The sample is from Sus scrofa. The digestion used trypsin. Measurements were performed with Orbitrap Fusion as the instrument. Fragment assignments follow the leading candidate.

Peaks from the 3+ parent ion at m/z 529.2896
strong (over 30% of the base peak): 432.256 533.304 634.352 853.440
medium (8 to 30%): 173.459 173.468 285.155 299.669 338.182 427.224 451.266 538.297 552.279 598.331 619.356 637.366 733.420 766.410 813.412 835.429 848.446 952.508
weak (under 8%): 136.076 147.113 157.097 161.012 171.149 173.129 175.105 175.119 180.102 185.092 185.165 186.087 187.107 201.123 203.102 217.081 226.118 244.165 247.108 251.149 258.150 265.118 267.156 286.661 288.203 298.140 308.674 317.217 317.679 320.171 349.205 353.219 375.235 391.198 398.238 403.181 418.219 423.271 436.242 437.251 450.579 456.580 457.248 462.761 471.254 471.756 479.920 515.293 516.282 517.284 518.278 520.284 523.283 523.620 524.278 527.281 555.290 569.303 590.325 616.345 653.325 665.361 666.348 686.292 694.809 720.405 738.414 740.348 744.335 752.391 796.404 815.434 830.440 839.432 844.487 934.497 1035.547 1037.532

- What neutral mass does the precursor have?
  1584.847 Da, where the mass equals 3 times (m/z − 1.00728).

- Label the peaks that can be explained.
  634.352,y6
533.304,y5
853.440,b8
432.256,y4
427.224,b8 2+
338.182,b3
952.508,b9
619.356,b6-H2O
835.429,b8-H2O
637.366,b6
451.266,b4
538.297,b5
848.446,y8
733.420,y7
375.235,y3
187.107,internal SV
175.119,y1
527.281,b10 2+
738.414,b7
267.156,y5 2+
720.405,b7-H2O
520.284,b5-H2O
320.171,b3-H2O
523.620,precursor-H2O 3+ iso1
1035.547,b10-H2O
201.123,b2
437.251,internal HLSV
217.081,internal TD
934.497,b9-H2O
518.278,b10-H2O 2+
418.219,b8-H2O 2+
523.283,precursor-H2O 3+
308.674,y6-H2O 2+
203.102,internal TT
251.149,internal HL
317.679,y6 2+
185.092,internal TT-H2O
288.203,y2
516.282,y5-NH3
423.271,a4
258.150,y5-H2O 2+
515.293,y5-H2O
173.129,a2
403.181,internal SVTD
830.440,y8-H2O
616.345,y6-H2O

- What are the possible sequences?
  {"LSHLSVTDVTTGSLR": 0.99}